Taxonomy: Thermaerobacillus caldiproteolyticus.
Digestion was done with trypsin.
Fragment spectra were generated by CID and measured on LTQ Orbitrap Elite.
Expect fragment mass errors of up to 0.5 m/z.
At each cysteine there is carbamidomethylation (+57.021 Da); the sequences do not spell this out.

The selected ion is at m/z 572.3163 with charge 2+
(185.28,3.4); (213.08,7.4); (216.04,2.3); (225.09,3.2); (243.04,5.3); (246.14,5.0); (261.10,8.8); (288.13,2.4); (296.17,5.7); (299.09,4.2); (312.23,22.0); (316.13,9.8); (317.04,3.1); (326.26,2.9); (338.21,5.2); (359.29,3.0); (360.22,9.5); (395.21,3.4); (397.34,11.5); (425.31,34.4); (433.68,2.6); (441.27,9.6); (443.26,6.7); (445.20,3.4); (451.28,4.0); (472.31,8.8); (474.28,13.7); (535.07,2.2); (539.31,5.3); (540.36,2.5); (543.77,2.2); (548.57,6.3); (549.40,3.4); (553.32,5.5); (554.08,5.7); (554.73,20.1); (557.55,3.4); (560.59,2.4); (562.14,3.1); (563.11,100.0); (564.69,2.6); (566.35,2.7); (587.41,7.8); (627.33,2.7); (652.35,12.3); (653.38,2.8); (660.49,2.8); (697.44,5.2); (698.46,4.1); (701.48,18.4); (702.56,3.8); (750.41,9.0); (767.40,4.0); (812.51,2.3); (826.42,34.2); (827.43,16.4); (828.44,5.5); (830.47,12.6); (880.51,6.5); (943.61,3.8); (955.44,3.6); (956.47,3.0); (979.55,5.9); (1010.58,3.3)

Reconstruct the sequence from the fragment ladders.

With a charge of 2+, the precursor at m/z 572.3163 amounts to 1142.618 Da as a neutral molecule.

y ladder as read from the C-terminus, with water plus a proton (19.018) as the base:
y2 246.14: +227.12 = possibly A + R, or K/Q + V, or L/I + N (order not shown)
y3 359.29: +113.15 = L/I
y4 474.28: +114.99 = D
y5 587.41: +113.13 = L/I
y6 701.48: +114.07 = N
y7 830.47: +128.99 = E
y8 943.61: +113.14 = L/I
Final y -> MH+: 200.02 = possibly A + E, or L/I + S, or T + V (order not shown)

From these steps alone: [200.02]LENLDL[227.12]. Leu and Ile weigh the same, so both are written L.

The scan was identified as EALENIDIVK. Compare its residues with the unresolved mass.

- EA: calculated 200.080, observed 200.02
- VK: calculated 227.163, observed 227.12
Peptide mass: 1142.618 Da (calculated).

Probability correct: 99%
Fragment matches: 563.11 p-H2O^2+ | 425.31 b4-H2O | 701.48 y6 | 474.28 y4 | 830.47 y7 | 652.35 b6-H2O | 472.31 y8^2+ | 587.41 y5 | 443.26 b4 | 880.51 b8-H2O | 979.55 b9-H2O | 296.17 b3-H2O | 539.31 b5-H2O | 246.14 y2 | 767.40 b7-H2O | 943.61 y8 | 702.56 y6 13C | 359.29 y3 | 812.51 y7-H2O